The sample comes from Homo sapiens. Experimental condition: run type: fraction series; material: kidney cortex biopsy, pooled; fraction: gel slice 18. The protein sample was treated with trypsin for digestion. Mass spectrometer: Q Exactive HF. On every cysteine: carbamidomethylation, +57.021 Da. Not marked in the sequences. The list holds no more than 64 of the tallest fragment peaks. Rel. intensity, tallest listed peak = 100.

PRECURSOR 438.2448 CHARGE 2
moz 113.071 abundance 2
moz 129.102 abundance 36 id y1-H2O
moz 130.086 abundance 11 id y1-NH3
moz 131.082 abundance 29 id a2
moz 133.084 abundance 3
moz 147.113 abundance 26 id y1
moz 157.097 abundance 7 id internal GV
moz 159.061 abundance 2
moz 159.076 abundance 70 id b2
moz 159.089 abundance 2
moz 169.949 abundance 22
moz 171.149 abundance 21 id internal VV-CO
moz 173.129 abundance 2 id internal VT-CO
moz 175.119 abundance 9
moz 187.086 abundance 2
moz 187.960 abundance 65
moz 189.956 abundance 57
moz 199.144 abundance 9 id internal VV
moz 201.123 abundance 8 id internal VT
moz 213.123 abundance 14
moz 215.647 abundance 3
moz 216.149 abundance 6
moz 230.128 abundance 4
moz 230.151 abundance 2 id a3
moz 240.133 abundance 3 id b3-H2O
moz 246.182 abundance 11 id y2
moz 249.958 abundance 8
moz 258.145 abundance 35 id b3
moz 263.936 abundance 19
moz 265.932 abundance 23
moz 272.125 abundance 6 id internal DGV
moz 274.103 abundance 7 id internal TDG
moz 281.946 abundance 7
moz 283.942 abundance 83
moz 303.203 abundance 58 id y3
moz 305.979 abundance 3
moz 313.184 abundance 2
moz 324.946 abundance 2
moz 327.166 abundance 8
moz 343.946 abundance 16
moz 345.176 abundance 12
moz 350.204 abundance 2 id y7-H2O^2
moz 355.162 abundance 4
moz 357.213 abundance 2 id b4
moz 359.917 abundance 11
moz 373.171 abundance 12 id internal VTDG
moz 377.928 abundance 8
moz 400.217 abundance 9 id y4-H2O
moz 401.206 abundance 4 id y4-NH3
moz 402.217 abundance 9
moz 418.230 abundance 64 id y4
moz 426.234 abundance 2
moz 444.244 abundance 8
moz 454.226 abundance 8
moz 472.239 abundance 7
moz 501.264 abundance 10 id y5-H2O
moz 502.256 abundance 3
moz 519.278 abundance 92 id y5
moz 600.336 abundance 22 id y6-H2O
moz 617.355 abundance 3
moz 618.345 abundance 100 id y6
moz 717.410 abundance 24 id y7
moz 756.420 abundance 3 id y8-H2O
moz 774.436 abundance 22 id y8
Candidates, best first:
* TGVVTDGVK, 0.99
Modified residues: none
Formula: C37H66N10O14
Monoisotopic mass: 874.4760 Da
Mass error: -1.1 ppm
Explained intensity: 62%
Protein match: Electron transfer flavoprotein subunit beta (ETFB, P38117)
Species: Homo sapiens
Order not shown by the fragments: none